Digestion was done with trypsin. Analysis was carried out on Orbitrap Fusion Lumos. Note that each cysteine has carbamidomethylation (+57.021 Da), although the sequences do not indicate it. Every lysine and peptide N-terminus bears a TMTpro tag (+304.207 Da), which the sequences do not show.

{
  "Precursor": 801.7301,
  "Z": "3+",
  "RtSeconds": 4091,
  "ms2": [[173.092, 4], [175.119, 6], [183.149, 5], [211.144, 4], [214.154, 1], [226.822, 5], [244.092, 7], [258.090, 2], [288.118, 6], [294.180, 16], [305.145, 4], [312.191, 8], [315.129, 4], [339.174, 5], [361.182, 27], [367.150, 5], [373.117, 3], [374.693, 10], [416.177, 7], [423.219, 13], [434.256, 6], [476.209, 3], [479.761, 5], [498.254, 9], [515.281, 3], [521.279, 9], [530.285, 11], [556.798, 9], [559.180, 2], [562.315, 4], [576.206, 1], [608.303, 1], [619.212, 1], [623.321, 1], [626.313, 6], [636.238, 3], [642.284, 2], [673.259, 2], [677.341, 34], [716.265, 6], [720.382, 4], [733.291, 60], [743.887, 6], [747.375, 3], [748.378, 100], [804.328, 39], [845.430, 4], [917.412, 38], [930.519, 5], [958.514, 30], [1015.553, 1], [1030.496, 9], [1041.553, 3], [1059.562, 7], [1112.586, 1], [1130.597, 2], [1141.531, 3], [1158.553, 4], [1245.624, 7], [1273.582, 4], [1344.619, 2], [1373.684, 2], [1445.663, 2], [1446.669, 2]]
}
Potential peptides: {"EQDAPITADQLLAPCDGER": 0.99}
Modifications: only the fixed ones
Elemental formula: C94[13C]7H164N26[15N]2O37S
Calculated mass: 2402.1708 Da
Precursor error: -1.0 ppm
Matched intensity: 84%
Residues the ladder does not order: G17-E18
Fragment annotation:
m/z 173.092: internal TA
m/z 175.119: y1
m/z 183.149: internal PI-CO
m/z 211.144: internal PI
m/z 244.092: internal QD
m/z 258.090: internal PC
m/z 288.118: internal TAD
m/z 294.180: internal PIT-H2O
m/z 312.191: internal PIT
m/z 315.129: internal QDA
m/z 361.182: y3
m/z 367.150: y6 2+
m/z 373.117: internal PCD
m/z 416.177: internal TADQ
m/z 434.256: b1
m/z 476.209: y4
m/z 498.254: internal PITAD
m/z 559.180: internal PCDGE
m/z 562.315: b2
m/z 619.212: y5-NH3
m/z 626.313: internal PITADQ
m/z 636.238: y5
m/z 677.341: b3
m/z 716.265: y6-NH3
m/z 720.382: a4
m/z 733.291: y6
m/z 748.378: b4
m/z 804.328: y7
m/z 845.430: b5
m/z 917.412: y8
m/z 930.519: a6
m/z 958.514: b6
m/z 1030.496: y9
m/z 1041.553: b7-H2O
m/z 1059.562: b7
m/z 1112.586: b8-H2O
m/z 1130.597: b8
m/z 1141.531: y10-NH3
m/z 1158.553: y10
m/z 1245.624: b9
m/z 1273.582: y11
m/z 1344.619: y12
m/z 1373.684: b10
m/z 1445.663: y13
m/z 1446.669: y13 isotope